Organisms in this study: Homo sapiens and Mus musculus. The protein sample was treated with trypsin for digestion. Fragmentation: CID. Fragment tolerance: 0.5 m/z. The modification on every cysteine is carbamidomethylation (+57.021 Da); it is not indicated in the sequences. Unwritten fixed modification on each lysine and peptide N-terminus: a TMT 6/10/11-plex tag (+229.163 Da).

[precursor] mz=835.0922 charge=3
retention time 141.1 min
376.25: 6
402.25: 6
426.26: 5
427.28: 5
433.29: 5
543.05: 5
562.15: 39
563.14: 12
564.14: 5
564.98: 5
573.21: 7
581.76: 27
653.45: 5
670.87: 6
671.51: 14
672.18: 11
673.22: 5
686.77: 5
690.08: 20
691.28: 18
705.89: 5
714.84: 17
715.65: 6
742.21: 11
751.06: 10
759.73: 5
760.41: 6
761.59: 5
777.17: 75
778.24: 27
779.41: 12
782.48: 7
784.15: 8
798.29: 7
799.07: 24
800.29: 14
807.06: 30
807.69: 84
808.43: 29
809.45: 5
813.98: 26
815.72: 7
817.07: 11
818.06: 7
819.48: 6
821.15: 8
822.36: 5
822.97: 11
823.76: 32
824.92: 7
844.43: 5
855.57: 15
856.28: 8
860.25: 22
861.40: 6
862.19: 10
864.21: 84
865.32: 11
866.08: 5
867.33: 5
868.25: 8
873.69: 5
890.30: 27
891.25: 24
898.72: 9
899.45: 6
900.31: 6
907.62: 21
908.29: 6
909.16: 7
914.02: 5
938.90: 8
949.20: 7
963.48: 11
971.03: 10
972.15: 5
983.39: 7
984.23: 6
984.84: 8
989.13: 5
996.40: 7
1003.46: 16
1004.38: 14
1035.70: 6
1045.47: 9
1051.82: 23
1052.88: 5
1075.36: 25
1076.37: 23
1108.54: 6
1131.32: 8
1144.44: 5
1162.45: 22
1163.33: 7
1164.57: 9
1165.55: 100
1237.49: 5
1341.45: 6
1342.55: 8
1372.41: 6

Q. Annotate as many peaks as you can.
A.
ion	m/z
y3 +NIR	402.25
y4 +C	562.15
y5 +Q	690.08
y6 +S	777.17
y7 +L	890.30
y8 +L	1003.46
y9 +Q	1131.32
y11²⁺ +PL	671.51
y12²⁺ +S	714.84
b5	860.25
b7 +SQ	1075.36
b8 +S	1162.45
b8²⁺	581.76
b10²⁺ +PL	686.77
b11²⁺ +Q	751.06
b12²⁺ +L	807.69
b13²⁺ +L	864.21
b14²⁺ +S	907.62
b16²⁺ +QC	1051.82
b17²⁺ +N	1108.54
b18²⁺ +I	1165.55
y5-H2O	672.18
b8-H2O	1144.44
y4 isotope	563.14
y6 isotope	778.24
b5 isotope	861.40
b8 isotope	1163.33

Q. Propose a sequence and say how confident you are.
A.
  MEQNQSQSPLQLLSQCNIR (confidence 0.99)

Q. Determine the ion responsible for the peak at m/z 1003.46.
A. m/z 1003.46: y8, the last 8 residues (LLSQCNIR), charge 1+.

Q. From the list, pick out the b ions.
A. b5, b7, b8, b10, b11, b12, b13, b14, b16, b17 and b18.

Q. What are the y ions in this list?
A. y3, y4, y5, y6, y7, y8, y9, y11 and y12.

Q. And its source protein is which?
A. Prickle-like protein 2 (Prickle2, Q80Y24, Mus musculus), residues 407 to 425.